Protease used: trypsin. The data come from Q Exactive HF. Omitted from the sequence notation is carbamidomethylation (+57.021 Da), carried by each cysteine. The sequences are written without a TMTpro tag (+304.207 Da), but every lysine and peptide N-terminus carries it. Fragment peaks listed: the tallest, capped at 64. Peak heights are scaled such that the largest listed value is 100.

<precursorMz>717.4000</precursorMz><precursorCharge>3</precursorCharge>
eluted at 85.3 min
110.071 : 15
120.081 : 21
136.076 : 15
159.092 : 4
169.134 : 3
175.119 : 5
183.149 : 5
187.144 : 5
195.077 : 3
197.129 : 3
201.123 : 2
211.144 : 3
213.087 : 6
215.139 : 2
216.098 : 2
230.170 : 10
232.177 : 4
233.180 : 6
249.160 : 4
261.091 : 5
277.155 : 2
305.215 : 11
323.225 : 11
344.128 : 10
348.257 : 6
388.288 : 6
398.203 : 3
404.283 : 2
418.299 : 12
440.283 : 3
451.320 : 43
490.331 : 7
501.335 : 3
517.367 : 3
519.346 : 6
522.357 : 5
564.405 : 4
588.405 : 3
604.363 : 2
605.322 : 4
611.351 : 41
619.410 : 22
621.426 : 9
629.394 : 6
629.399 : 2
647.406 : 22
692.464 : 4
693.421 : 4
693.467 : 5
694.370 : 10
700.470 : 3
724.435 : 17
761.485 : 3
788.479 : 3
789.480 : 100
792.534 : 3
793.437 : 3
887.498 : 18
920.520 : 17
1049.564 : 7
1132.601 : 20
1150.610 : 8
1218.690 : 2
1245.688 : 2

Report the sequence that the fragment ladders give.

A neutral mass of 2149.178 Da follows from the precursor at m/z 717.4000 with charge 3+.

y series, read from the C-terminus, beginning at water plus a proton (19.018):
y1 451.320: +432.302 = K(+304.21)
y2 611.351: +160.031 = C(+57.02)
y3 724.435: +113.084 = L/I
y4 887.498: +163.063 = Y
What remains between the final y ion and the whole peptide (MH+)? 1262.69 = an unassigned stretch

Beginning at a proton (1.007), read the b ions from the N-terminus:
b1 418.299: +417.292 = L/I with the terminal +304.21
b2 519.346: +101.047 = T
b3 647.406: +128.060 = Q
b5 789.480: +142.074 = tentatively A + A
b6 920.520: +131.040 = M
b7 1049.564: +129.044 = E
b8 1150.610: +101.046 = T

Given the precursor mass, the b ion at 1150.610 and the y ion at 887.498 break bonds that are 113.08 apart: L/I

Putting the steps together: LTQ<gap 142.074>METLYLCK. This is not a full sequence. Mass does not tell L from I, so L stands for either.

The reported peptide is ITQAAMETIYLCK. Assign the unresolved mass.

AA weighs 142.074, for the gap of 142.074.
Its calculated mass is 2149.177 Da, and the precursor gives 2149.178.

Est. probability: 99%
Fragment ions:
- 136.076: Imm-Y
- 187.144: TI-CO internal
- 197.129: TI-H2O internal
- 215.139: TI internal
- 249.160: IY-CO internal
- 261.091: ME internal
- 277.155: IY internal
- 305.215: intact tag
- 418.299: b1
- 451.320: y1
- 501.335: b2-H2O
- 519.346: b2
- 611.351: y2
- 619.410: a3
- 629.394: b3-H2O
- 647.406: b3
- 724.435: y3
- 761.485: a5
- 789.480: b5
- 887.498: y4
- 920.520: b6
- 1049.564: b7
- 1132.601: b8-H2O
- 1150.610: b8
- 1245.688: b9-H2O